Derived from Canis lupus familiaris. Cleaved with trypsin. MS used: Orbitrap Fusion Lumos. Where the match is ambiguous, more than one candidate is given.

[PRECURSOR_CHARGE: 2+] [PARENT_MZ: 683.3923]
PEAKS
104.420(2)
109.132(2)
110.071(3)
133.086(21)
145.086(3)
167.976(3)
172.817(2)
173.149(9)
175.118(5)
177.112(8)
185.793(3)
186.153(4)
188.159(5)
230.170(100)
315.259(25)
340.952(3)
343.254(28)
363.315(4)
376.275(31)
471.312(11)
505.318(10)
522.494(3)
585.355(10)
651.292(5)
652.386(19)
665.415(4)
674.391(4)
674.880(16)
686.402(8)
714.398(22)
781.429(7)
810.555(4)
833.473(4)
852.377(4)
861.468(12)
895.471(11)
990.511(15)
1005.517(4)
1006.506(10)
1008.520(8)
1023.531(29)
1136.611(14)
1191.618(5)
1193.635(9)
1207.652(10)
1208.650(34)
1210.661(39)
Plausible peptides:
- (tmt)-IQNEFEK(tmt) | 0.99
Modified residues: a TMT 6/10/11-plex tag on the N-terminus and a TMT 6/10/11-plex tag on K7; Elemental formula: C56[13C]8H102N12[15N]2O18; Calculated mass: 1364.7706 Da; Precursor mass error: -0.4 ppm; Cleavages seen: 6 of 6; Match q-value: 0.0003; Measured neutral mass: 1364.770 Da; Residues whose order the peaks leave open: none
Marked peaks: 376.275 y1 | 505.318 y2 | 652.386 y3 | 781.429 y4 | 895.471 y5 | 1023.531 y6 | 343.254 b1 | 471.312 b2 | 585.355 b3 | 714.398 b4 | 861.468 b5 | 990.511 b6 | 1005.517 y6-H2O | 1006.506 y6-NH3 | 315.259 a1 | 686.402 a4 | 833.473 a5 | 674.391 prec-H2O^2 | 674.880 prec-NH3^2 | 230.170 tag ion